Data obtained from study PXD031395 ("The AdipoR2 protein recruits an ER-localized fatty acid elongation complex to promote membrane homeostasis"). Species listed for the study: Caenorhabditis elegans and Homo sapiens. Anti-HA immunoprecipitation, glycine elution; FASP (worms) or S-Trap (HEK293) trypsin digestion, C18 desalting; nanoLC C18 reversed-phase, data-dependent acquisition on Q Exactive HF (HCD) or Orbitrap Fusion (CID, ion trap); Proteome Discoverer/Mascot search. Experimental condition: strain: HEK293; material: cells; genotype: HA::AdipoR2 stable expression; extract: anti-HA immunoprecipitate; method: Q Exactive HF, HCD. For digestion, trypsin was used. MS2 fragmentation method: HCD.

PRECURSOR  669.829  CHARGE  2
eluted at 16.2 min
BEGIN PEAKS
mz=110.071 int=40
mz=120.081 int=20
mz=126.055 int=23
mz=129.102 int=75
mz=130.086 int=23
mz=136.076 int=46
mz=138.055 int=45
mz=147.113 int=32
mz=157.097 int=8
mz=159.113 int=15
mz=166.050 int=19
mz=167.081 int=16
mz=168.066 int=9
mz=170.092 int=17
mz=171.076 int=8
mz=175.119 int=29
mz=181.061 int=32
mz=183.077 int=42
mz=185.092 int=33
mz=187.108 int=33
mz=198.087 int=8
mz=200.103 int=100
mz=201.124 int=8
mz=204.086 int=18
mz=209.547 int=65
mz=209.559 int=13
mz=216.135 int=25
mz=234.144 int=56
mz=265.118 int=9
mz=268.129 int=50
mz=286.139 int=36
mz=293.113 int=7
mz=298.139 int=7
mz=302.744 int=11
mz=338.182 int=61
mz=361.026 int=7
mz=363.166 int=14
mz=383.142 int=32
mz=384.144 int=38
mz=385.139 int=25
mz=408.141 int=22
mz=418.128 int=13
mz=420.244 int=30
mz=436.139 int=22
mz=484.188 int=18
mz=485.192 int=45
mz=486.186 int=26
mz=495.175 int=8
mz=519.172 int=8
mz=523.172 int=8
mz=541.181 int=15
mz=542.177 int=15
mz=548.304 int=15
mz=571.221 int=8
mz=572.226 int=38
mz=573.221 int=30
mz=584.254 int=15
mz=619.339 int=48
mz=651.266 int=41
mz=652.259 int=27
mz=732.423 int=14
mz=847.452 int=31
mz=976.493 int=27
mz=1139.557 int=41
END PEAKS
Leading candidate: AQYEDIAQK[Carboxymethyl]SK (75%)
Assignments: 200.103 = b2, 129.102 = y1-H2O, 234.144 = y2, 619.339 = y5, 136.076 = immonium Y, 183.077 = b2-NH3, 1139.557 = y9, 147.113 = y1, 847.452 = y7, 420.244 = y3, 976.493 = y8, 216.135 = y2-H2O, 130.086 = y1-NH3, 408.141 = internal-YED, 548.304 = y4, 732.423 = y6, 363.166 = b3